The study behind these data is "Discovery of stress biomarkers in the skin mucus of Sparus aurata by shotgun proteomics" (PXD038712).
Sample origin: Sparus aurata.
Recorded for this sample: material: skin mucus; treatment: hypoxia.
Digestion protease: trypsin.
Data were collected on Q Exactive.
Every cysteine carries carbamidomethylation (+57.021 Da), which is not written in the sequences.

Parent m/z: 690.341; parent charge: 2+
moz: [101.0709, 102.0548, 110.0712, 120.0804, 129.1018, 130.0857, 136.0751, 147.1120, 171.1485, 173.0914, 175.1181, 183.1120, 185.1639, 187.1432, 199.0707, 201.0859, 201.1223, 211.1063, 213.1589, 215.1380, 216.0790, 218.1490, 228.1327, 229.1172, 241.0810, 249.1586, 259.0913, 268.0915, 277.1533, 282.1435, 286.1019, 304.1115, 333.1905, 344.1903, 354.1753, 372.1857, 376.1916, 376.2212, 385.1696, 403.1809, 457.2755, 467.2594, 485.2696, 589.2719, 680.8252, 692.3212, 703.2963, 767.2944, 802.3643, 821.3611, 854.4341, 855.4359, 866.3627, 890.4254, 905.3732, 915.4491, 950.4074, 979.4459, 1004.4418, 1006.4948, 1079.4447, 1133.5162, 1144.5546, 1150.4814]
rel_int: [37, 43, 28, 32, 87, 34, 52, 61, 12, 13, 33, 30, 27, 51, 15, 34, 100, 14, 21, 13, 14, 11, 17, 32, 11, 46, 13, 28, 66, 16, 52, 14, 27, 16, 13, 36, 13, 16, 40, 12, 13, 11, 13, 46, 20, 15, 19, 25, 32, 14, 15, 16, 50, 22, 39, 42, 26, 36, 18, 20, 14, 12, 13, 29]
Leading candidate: LYVVGGSDPCGQK
Certainty: high, 90%
PTMs: only the fixed ones
Share of listed intensity explained: 29%
Cleavages seen: 5 of 12
Taxon: Sparus aurata
Measured neutral mass: 1378.667 Da
Identified fragments: 147.1120 -> y1, 589.2719 -> y5, 905.3732 -> y9, 1004.4418 -> y10, 277.1533 -> b2, 376.2212 -> b3, 129.1018 -> y1-H2O, 130.0857 -> y1-NH3, 457.2755 -> b4-H2O, 249.1586 -> a2, 101.0709 -> immonium Q, 136.0751 -> immonium Y
Another precursor seems to contribute: DTSVIVEM(+15.99)DNSR (2+), giving 175.1181 -> y1, 304.1115 -> b3, 376.1916 -> y3, 403.1809 -> b4, 767.2944 -> y6, 866.3627 -> y7, 979.4459 -> y8